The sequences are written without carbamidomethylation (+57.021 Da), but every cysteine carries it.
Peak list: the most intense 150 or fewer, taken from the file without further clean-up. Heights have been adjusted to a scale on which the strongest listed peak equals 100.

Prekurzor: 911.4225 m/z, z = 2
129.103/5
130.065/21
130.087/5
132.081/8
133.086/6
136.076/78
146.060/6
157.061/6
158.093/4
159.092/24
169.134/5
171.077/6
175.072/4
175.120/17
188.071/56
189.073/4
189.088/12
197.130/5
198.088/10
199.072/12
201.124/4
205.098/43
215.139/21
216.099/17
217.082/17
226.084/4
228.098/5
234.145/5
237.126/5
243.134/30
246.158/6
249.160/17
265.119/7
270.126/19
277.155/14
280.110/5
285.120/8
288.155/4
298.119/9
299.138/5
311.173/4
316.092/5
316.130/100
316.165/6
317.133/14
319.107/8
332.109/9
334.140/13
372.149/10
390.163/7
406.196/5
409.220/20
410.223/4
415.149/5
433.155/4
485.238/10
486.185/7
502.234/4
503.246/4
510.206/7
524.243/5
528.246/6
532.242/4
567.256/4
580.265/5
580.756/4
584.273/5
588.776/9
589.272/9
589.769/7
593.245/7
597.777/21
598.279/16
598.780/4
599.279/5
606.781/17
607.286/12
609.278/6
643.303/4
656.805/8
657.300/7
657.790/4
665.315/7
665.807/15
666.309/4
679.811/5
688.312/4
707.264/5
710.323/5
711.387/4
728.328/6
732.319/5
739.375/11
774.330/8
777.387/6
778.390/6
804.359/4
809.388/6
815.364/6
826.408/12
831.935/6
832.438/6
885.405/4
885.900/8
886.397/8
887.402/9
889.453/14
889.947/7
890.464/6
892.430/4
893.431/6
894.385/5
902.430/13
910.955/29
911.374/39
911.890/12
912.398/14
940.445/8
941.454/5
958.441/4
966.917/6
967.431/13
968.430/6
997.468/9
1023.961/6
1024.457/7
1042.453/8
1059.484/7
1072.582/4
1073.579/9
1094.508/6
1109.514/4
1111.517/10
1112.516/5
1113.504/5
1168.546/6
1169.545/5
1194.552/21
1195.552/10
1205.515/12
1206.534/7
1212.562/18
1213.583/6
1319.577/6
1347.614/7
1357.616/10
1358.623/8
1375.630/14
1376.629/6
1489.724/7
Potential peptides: {"SSQSIVHSNGNTYLEW": "highly likely, 95%"}
Precursor mass error: -1.4 ppm; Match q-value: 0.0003; Specificity: one end was not made by the enzyme; Order taken from the database: Q3-S4, V6-H7
Identified fragments: 136.076 (Y immonium); 157.061 (b2-H2O); 159.092 (W immonium); 175.072 (b2); 198.088 (SQ-H2O internal); 201.124 (SI internal); 205.098 (y1); 215.139 (LE-CO internal); 216.099 (SQ internal); 237.126 (TY-CO internal); 243.134 (LE internal); 249.160 (YL-CO internal); 265.119 (TY internal); 277.155 (YL internal); 285.120 (b3-H2O); 316.130 (y2-H2O); 317.133 (y2-H2O iso1); 334.140 (y2); 372.149 (b4-H2O); 390.163 (b4); 406.196 (YLE internal); 485.238 (b5-H2O); 503.246 (b5); 597.777 (b12-H2O++); 598.279 (b12-H2O++ iso1); 598.780 (b12-H2O++ iso2); 599.279 (b12-H2O++ iso3); 606.781 (b12++); 607.286 (b12++ iso1); 688.312 (b13++); 739.375 (b7); 809.388 (b15++); 826.408 (b8); 902.430 (p-H2O++); 940.445 (b9); 941.454 (b9 iso1); 997.468 (b10); 1111.517 (b11); 1112.516 (b11 iso1); 1194.552 (b12-H2O); 1195.552 (b12-H2O iso1); 1212.562 (b12); 1357.616 (b13-H2O); 1358.623 (b13-H2O iso1); 1375.630 (b13); 1376.629 (b13 iso1)

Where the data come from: Digest: trypsin. Mass spectrometer: Q Exactive HF. Fragmentation method: HCD.